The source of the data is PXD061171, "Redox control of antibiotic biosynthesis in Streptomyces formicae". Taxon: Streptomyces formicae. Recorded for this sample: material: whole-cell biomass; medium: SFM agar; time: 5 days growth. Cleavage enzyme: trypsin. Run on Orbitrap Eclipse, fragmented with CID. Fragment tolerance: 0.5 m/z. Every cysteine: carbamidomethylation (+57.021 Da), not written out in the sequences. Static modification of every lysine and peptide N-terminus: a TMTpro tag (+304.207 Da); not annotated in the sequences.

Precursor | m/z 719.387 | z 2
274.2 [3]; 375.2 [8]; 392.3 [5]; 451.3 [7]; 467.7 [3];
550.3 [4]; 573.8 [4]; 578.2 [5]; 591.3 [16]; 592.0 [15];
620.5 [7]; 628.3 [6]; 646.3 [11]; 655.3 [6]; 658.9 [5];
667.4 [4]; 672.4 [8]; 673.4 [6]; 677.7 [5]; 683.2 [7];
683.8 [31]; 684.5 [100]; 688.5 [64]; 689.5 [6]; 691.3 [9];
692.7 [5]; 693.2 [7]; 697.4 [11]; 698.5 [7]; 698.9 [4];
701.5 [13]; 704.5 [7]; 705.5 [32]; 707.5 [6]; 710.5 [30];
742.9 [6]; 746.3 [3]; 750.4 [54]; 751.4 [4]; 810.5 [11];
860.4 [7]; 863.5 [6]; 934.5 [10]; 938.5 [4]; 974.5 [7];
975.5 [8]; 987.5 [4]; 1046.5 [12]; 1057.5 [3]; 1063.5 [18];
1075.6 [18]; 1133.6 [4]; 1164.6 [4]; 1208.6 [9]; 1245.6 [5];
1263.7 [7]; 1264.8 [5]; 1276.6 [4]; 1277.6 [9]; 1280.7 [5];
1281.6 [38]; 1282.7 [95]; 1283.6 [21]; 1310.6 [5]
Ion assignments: 274.2 y2 +VR | 375.2 y3 +T | 688.5 y6 +LAE | 860.4 y8 +GD | 1046.5 y9 +W | 392.3 b1 +S | 578.2 b2 +W | 750.4 b4 +GD | 863.5 b5 +L | 934.5 b6 +A | 1063.5 b7 +E | 1164.6 b8 +T | 1263.7 b9 +V | 1245.6 b9-H2O | 550.3 a2 | 710.5 precursor-H2O²⁺ | 689.5 y6 isotope | 751.4 b4 isotope | 1264.8 b9 isotope
Ranking:
1. SWGDLAETVR (99%)
Modifications: only the fixed ones; Elemental formula: C57[13C]7H101N15[15N]2O20; Calculated monoisotopic mass: 1436.7584 Da; Share of listed intensity explained: 30%; Bond coverage: 8 of 9; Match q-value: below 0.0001; From protein: O-methyltransferase (KY5_0012c, A0A291Q0B0); Taxon: Streptomyces formicae; Observed mass: 1436.759 Da; Residues the ladder does not order: G3-D4